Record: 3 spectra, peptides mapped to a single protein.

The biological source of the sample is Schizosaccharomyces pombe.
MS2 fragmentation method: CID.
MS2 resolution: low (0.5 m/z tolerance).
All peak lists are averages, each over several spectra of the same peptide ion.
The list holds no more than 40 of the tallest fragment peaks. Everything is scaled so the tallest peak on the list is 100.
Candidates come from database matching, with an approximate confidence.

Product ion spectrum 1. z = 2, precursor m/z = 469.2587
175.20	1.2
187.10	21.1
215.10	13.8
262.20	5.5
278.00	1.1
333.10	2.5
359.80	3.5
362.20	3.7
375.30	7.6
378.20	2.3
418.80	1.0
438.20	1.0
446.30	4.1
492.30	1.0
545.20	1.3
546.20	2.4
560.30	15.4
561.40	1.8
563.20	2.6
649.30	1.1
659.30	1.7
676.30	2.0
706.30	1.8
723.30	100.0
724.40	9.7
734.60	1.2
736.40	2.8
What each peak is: 723.30 (y6), 187.10 (a2), 560.30 (y5), 215.10 (b2), 724.40 (y6 M+1), 375.30 (y3), 262.20 (y2), 446.30 (y4), 362.20 (y6++), 563.20 (b5), 546.20 (b5-NH3), 378.20 (b3), 676.30 (b6), 561.40 (y5 M+1)
Rank 1: TLYNAISR - very high, 99%

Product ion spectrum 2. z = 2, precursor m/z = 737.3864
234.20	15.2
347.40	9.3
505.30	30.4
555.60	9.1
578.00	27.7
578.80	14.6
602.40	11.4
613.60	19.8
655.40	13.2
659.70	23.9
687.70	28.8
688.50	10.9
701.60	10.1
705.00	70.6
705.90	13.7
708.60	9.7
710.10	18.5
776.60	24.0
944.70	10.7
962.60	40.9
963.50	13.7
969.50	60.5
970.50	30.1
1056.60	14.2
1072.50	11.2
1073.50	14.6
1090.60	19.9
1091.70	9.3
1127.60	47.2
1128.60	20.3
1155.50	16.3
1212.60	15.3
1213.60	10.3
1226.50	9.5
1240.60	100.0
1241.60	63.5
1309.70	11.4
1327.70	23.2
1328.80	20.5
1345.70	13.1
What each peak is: 1240.60 (b12), 1241.60 (b12 M+1), 969.50 (b9), 1127.60 (b11), 962.60 (y9), 505.30 (y5), 970.50 (b9 M+1), 776.60 (y7), 659.70 (y12++), 1327.70 (b13), 1328.80 (b13 M+1), 1128.60 (b11 M+1), 1090.60 (y10), 234.20 (y2), 1073.50 (y10-NH3), 1056.60 (b10), 963.50 (y9 M+1), 602.40 (y6-H2O or y11++), 1309.70 (b13-H2O), 1072.50 (y10-H2O), 347.40 (y3), 1091.70 (y10 M+1)
Rank 1: VGNLQGERDSAISK - very high, 99%

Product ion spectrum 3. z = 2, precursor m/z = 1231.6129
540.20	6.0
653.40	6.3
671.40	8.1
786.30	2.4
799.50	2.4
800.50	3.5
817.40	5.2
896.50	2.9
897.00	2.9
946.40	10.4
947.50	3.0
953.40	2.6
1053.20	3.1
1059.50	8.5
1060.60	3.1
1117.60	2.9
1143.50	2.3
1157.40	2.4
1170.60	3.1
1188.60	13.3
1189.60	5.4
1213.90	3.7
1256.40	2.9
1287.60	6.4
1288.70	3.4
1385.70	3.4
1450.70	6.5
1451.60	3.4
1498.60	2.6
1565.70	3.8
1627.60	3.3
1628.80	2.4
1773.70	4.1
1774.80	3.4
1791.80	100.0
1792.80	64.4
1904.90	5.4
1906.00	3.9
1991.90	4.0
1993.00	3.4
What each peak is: 1791.80 (y15), 1792.80 (y15 M+1), 1188.60 (y10), 946.40 (y8), 1059.50 (y9), 671.40 (b6 or y6-H2O), 1450.70 (y12), 1287.60 (y11), 653.40 (b6-H2O), 540.20 (b5-H2O), 1189.60 (y10 M+1), 1904.90 (y16), 817.40 (y7), 1991.90 (y17), 1906.00 (y16 M+1), 1565.70 (y13), 800.50 (y7-NH3), 1993.00 (y17 M+1), 1385.70 (b12-H2O), 1288.70 (y11 M+1), 1451.60 (y12 M+1), 1627.60 (b14-H2O), 1053.20 (y18++), 1170.60 (y10-H2O), 1060.60 (y9 M+1), 947.50 (y8 M+1), 1256.40 (b11-H2O), 896.50 (y15++), 1117.60 (y19++), 1498.60 (b13-H2O), 1157.40 (b10-H2O), 799.50 (y7-H2O)
Rank 1: VEELSLPEDYVELEQQVDSLK - very high, 99%

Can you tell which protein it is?
Meiotically up-regulated gene 64 protein (mug64, Q10253).

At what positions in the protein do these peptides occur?
VEELSLPEDYVELEQQVDSLK (38-58), TLYNAISR (130-137), VGNLQGERDSAISK (166-179).

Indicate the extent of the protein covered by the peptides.
They cover 15% of the protein, 43 of its 286 residues.